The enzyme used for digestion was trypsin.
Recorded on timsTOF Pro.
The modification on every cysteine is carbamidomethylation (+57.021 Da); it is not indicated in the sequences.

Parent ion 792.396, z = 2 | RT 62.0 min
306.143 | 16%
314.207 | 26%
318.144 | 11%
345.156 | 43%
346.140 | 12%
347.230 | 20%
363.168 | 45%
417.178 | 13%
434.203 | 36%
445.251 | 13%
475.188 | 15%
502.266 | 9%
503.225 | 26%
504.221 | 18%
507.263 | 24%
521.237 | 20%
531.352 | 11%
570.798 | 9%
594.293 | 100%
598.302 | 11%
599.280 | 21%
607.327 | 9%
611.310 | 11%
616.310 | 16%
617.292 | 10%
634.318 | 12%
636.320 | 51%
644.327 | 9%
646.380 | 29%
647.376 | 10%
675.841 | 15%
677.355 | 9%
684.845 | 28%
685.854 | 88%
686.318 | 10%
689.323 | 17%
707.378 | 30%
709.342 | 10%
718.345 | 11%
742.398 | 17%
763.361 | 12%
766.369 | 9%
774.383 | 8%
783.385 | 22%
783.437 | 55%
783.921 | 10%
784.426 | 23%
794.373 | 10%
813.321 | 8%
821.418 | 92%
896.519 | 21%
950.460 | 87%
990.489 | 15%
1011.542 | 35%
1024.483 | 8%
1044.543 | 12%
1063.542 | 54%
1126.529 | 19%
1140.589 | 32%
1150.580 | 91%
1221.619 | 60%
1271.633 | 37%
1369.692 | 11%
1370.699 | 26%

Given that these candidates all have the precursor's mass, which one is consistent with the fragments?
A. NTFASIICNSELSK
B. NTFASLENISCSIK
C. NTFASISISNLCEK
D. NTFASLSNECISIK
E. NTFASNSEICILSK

B, which is NTFASLENISCSIK. Matched b and y ions stand at 12 for A, 17 for B, 10 for C, 11 for D and 9 for E.

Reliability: 99%
Annotated peaks: int. FAS (306.14), b3-H2O (345.16), b3-NH3 (346.14), y3 (347.23), b3 (363.17), b4-NH3 (417.18), b4 (434.20), b5-H2O (503.23), y4 (507.26), b5 (521.24), y5 (594.29), y11(2+) (611.31), b6-H2O (616.31), b6-NH3 (617.29), b6 (634.32), y12-H2O(2+) (675.84), y12(2+) (684.85), y6 (707.38), b7 (763.36), parent-H2O(2+) (783.39), y7 (821.42), y8 (950.46), b9 (990.49), y9 (1063.54), y10 (1150.58), y11 (1221.62)